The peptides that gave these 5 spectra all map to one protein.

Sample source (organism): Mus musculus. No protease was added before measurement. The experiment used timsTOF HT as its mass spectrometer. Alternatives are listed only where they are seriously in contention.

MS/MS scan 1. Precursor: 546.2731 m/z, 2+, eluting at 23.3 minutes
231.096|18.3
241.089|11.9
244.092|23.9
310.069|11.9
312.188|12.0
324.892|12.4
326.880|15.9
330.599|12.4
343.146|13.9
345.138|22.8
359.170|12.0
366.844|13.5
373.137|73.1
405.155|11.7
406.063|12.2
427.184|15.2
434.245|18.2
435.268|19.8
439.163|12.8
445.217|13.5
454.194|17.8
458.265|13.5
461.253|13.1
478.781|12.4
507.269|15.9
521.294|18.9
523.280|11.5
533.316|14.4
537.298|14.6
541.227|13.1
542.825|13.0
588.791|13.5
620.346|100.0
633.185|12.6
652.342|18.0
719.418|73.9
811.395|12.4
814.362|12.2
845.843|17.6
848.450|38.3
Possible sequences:
1. GGEEVSVACKL | 99%
Fragment matches:
231.096|18.3 (unknown)
241.089|11.9 (unknown)
244.092|23.9 (b3)
310.069|11.9 (unknown)
312.188|12.0 (unknown)
324.892|12.4 (unknown)
326.880|15.9 (unknown)
330.599|12.4 (unknown)
343.146|13.9 (unknown)
345.138|22.8 (unknown)
359.170|12.0 (unknown)
366.844|13.5 (unknown)
373.137|73.1 (b4)
405.155|11.7 (unknown)
406.063|12.2 (unknown)
427.184|15.2 (unknown)
434.245|18.2 (y4)
435.268|19.8 (unknown)
439.163|12.8 (unknown)
445.217|13.5 (unknown)
454.194|17.8 (b5-H2O)
458.265|13.5 (unknown)
461.253|13.1 (unknown)
478.781|12.4 (unknown)
507.269|15.9 (unknown)
521.294|18.9 (unknown)
523.280|11.5 (unknown)
533.316|14.4 (y5)
537.298|14.6 (unknown)
541.227|13.1 (b6-H2O)
542.825|13.0 (unknown)
588.791|13.5 (unknown)
620.346|100.0 (y6)
633.185|12.6 (unknown)
652.342|18.0 (unknown)
719.418|73.9 (y7)
811.395|12.4 (unknown)
814.362|12.2 (unknown)
845.843|17.6 (unknown)
848.450|38.3 (y8)

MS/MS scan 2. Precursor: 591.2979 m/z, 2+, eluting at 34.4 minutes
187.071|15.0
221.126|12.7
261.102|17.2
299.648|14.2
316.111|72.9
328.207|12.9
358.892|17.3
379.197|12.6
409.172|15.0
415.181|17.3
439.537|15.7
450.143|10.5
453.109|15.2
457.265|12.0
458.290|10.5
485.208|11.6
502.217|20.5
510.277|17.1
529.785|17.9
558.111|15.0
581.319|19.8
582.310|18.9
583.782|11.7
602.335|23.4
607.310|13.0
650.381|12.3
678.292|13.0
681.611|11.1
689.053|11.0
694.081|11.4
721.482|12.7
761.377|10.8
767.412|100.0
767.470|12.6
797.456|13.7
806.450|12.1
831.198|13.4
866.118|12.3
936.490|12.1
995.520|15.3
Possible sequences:
1. GEEVSVACKLF | 99%
Fragment matches:
187.071|15.0 (b2)
221.126|12.7 (unknown)
261.102|17.2 (unknown)
299.648|14.2 (unknown)
316.111|72.9 (b3)
328.207|12.9 (unknown)
358.892|17.3 (unknown)
379.197|12.6 (unknown)
409.172|15.0 (unknown)
415.181|17.3 (b4)
439.537|15.7 (unknown)
450.143|10.5 (unknown)
453.109|15.2 (unknown)
457.265|12.0 (unknown)
458.290|10.5 (unknown)
485.208|11.6 (unknown)
502.217|20.5 (b5)
510.277|17.1 (y4)
529.785|17.9 (unknown)
558.111|15.0 (unknown)
581.319|19.8 (y5)
582.310|18.9 (unknown)
583.782|11.7 (unknown)
602.335|23.4 (unknown)
607.310|13.0 (unknown)
650.381|12.3 (unknown)
678.292|13.0 (unknown)
681.611|11.1 (unknown)
689.053|11.0 (unknown)
694.081|11.4 (unknown)
721.482|12.7 (unknown)
761.377|10.8 (unknown)
767.412|100.0 (y7)
767.470|12.6 (unknown)
797.456|13.7 (unknown)
806.450|12.1 (unknown)
831.198|13.4 (unknown)
866.118|12.3 (unknown)
936.490|12.1 (unknown)
995.520|15.3 (y9)

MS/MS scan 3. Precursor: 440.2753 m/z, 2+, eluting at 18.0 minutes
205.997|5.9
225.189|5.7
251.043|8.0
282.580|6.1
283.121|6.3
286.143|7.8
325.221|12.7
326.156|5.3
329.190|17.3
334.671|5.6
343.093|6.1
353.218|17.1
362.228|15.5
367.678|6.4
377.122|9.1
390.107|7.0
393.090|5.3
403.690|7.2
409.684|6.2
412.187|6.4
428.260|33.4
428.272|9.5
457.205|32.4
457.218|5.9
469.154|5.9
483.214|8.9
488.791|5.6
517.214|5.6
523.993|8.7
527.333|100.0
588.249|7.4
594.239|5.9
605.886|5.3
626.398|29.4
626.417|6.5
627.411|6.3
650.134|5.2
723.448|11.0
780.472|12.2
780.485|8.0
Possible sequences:
1. VGPVVVPRG | 99%
Fragment matches:
205.997|5.9 (unknown)
225.189|5.7 (unknown)
251.043|8.0 (unknown)
282.580|6.1 (unknown)
283.121|6.3 (unknown)
286.143|7.8 (unknown)
325.221|12.7 (a4)
326.156|5.3 (unknown)
329.190|17.3 (y3)
334.671|5.6 (unknown)
343.093|6.1 (unknown)
353.218|17.1 (b4)
362.228|15.5 (y7++)
367.678|6.4 (unknown)
377.122|9.1 (unknown)
390.107|7.0 (unknown)
393.090|5.3 (unknown)
403.690|7.2 (unknown)
409.684|6.2 (unknown)
412.187|6.4 (unknown)
428.260|33.4 (y4)
428.272|9.5 (unknown)
457.205|32.4 (unknown)
457.218|5.9 (unknown)
469.154|5.9 (unknown)
483.214|8.9 (unknown)
488.791|5.6 (unknown)
517.214|5.6 (unknown)
523.993|8.7 (unknown)
527.333|100.0 (y5)
588.249|7.4 (unknown)
594.239|5.9 (unknown)
605.886|5.3 (unknown)
626.398|29.4 (y6)
626.417|6.5 (unknown)
627.411|6.3 (unknown)
650.134|5.2 (unknown)
723.448|11.0 (y7)
780.472|12.2 (y8)
780.485|8.0 (unknown)

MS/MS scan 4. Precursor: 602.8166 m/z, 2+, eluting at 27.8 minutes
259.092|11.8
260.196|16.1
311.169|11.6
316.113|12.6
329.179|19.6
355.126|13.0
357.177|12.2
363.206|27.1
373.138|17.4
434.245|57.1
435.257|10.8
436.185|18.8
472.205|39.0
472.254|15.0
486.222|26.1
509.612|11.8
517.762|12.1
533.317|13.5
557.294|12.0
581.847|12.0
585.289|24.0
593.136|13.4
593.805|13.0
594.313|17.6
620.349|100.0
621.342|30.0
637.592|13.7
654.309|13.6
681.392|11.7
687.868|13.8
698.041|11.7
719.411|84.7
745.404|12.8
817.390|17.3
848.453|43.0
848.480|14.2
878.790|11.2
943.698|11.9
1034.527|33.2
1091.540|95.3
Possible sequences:
1. LGGEEVSVACKL | 99%
Fragment matches:
259.092|11.8 (internal EE)
260.196|16.1 (y2)
311.169|11.6 (unknown)
316.113|12.6 (internal GEE)
329.179|19.6 (unknown)
355.126|13.0 (unknown)
357.177|12.2 (b4)
363.206|27.1 (y3)
373.138|17.4 (internal GGEE)
434.245|57.1 (y4)
435.257|10.8 (unknown)
436.185|18.8 (unknown)
472.205|39.0 (unknown)
472.254|15.0 (unknown)
486.222|26.1 (b5)
509.612|11.8 (unknown)
517.762|12.1 (y10++)
533.317|13.5 (y5)
557.294|12.0 (a6)
581.847|12.0 (unknown)
585.289|24.0 (b6)
593.136|13.4 (unknown)
593.805|13.0 (precursor-H2O++)
594.313|17.6 (precursor-NH3++)
620.349|100.0 (y6)
621.342|30.0 (unknown)
637.592|13.7 (unknown)
654.309|13.6 (b7-H2O)
681.392|11.7 (unknown)
687.868|13.8 (unknown)
698.041|11.7 (unknown)
719.411|84.7 (y7)
745.404|12.8 (unknown)
817.390|17.3 (unknown)
848.453|43.0 (y8)
848.480|14.2 (unknown)
878.790|11.2 (unknown)
943.698|11.9 (unknown)
1034.527|33.2 (y10)
1091.540|95.3 (y11)

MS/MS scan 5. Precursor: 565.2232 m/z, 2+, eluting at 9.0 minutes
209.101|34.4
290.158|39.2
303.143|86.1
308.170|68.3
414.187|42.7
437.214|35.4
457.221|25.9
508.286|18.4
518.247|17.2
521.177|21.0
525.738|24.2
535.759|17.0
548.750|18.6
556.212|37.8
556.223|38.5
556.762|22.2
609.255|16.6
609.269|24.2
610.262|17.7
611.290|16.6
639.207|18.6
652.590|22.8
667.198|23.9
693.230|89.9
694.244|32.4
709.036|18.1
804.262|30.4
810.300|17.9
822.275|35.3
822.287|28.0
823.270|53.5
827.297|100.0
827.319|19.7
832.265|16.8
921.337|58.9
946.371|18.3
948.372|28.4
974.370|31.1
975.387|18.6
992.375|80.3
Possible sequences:
1. HAVEGDCDFH | 99%
Fragment matches:
209.101|34.4 (b2)
290.158|39.2 (b3-H2O)
303.143|86.1 (y2)
308.170|68.3 (b3)
414.187|42.7 (unknown)
437.214|35.4 (b4)
457.221|25.9 (unknown)
508.286|18.4 (unknown)
518.247|17.2 (unknown)
521.177|21.0 (y4)
525.738|24.2 (unknown)
535.759|17.0 (unknown)
548.750|18.6 (unknown)
556.212|37.8 (precursor-H2O++)
556.223|38.5 (unknown)
556.762|22.2 (unknown)
609.255|16.6 (unknown)
609.269|24.2 (b6)
610.262|17.7 (unknown)
611.290|16.6 (unknown)
639.207|18.6 (unknown)
652.590|22.8 (unknown)
667.198|23.9 (unknown)
693.230|89.9 (y6)
694.244|32.4 (unknown)
709.036|18.1 (unknown)
804.262|30.4 (y7-H2O)
810.300|17.9 (unknown)
822.275|35.3 (y7)
822.287|28.0 (unknown)
823.270|53.5 (unknown)
827.297|100.0 (b8)
827.319|19.7 (unknown)
832.265|16.8 (unknown)
921.337|58.9 (y8)
946.371|18.3 (a9)
948.372|28.4 (unknown)
974.370|31.1 (b9)
975.387|18.6 (unknown)
992.375|80.3 (y9)

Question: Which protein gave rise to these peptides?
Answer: Alpha-2-HS-glycoprotein (Ahsg, P29699).

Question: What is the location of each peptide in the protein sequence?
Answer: HAVEGDCDFH (108-117), LGGEEVSVACKL (238-249), GGEEVSVACKL (239-249), GEEVSVACKLF (240-250), VGPVVVPRG (282-290).

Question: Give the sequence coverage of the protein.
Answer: The coverage comes to 32 of 345 residues, or 9%.